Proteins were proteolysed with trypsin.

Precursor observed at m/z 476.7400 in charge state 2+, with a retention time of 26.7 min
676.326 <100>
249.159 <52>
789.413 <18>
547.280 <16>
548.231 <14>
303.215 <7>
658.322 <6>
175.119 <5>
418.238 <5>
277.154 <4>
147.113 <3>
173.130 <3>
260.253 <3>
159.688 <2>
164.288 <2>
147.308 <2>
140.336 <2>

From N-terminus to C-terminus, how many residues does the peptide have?
The peptide is 7 residues long.

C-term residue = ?
Lysine (K)

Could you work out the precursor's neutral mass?
It comes to 951.465 Da, via (m/z − 1.00728) × 2.

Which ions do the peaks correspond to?
  147.11 y1
  303.22 y2
  418.24 y3
  547.28 y4
  676.33 y5
  789.41 y6
  277.15 b2
  658.32 y5-18
  249.16 a2

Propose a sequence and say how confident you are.
1. YIEEDRK - confident, 99%

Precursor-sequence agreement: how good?
The calculated value is m/z 476.7404, and the resulting error is -0.7 ppm.

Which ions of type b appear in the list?
b2.